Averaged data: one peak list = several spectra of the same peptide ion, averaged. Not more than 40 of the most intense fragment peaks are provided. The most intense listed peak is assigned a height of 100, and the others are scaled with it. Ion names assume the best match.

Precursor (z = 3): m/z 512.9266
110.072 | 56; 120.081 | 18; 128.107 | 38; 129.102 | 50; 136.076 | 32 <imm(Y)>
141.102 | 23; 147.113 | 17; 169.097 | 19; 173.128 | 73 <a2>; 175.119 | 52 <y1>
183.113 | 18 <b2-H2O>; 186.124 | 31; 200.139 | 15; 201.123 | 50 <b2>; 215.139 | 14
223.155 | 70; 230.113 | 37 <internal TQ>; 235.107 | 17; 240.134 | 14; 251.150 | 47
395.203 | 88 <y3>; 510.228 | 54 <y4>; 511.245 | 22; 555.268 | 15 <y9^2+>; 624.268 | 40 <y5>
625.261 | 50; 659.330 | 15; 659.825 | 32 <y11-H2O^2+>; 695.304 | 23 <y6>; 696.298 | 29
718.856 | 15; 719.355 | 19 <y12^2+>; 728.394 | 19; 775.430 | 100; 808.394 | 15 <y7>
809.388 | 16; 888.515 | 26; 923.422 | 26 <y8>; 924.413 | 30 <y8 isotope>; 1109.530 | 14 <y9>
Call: VTQVK[+58.0055]DLANDGYR, confident, 99%
Chemical formula: C65H105N19O24
Calculated mass: 1535.7580 Da
Explained intensity: 46%
Cleavages seen: 10 of 12
Residues the ladder does not order: Q3-V4, G11-Y12

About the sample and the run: The sample was prepared from Escherichia coli. Fragment ions were generated by HCD.